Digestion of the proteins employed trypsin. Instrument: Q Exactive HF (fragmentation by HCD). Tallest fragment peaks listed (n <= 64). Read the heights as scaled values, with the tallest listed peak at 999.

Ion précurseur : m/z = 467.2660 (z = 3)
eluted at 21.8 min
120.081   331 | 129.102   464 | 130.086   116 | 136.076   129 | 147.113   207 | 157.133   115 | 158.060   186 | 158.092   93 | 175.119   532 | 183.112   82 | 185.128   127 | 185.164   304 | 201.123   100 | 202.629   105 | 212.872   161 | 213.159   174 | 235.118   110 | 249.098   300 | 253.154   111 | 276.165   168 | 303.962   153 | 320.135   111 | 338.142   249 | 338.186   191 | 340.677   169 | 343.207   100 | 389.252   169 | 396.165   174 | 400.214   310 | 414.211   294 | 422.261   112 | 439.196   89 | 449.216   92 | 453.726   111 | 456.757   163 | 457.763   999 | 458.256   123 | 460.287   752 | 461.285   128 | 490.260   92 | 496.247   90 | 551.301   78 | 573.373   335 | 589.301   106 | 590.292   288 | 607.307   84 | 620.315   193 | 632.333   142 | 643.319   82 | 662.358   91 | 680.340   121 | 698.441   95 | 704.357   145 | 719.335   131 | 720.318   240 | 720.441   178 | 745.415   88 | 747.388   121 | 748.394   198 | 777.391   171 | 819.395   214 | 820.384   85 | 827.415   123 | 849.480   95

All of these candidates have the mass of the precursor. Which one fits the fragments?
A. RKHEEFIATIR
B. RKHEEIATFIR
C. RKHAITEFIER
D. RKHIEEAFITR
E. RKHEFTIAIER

A

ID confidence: very strong
Peak annotations: 120.081 immonium F | 158.092 y1-NH3 | 175.119 y1 | 202.629 b3-H2O²⁺ | 340.677 b5²⁺ | 389.252 y3 | 414.211 b6²⁺ | 422.261 b3 | 460.287 y4 | 551.301 b4 | 573.373 y5 | 680.340 b5 | 720.441 y6 | 827.415 b6 | 849.480 y7